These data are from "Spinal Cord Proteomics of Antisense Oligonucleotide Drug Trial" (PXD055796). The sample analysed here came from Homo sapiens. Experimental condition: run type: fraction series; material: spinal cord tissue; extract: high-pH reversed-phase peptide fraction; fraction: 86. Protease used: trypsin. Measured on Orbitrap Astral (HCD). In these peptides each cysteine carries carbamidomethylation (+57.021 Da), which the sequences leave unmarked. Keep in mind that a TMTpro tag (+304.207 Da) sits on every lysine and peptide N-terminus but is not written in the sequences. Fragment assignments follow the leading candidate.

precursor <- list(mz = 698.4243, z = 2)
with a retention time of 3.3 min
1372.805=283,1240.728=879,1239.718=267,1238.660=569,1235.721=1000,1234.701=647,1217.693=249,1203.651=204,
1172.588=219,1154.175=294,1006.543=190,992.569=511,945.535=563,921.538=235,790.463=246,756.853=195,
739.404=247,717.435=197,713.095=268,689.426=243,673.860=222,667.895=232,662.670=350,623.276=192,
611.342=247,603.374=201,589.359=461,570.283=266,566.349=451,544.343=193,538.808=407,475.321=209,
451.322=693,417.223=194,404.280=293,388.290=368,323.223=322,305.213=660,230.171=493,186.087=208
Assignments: [(451.32, "y1 +K"), (566.35, "y2 +D"), (921.54, "y5 +NQL"), (992.57, "y6 +A"), (404.28, "b1 +V"), (475.32, "b2 +A"), (589.36, "b3 +N"), (717.44, "b4 +Q"), (945.54, "b6 +LD"), (790.46, "y4-17"), (689.43, "prec-18^2"), (305.21, "tag ion")]
Candidate: VANQLDK
Confidence: confident
Could also be: nothing close
PTMs: only the fixed ones; Bonds covered: 6 of 6; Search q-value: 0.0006; Source protein: Protein MTSS 1 (MTSS1, O43312); Residues: 118-124; Precursor neutral mass: 1394.834 Da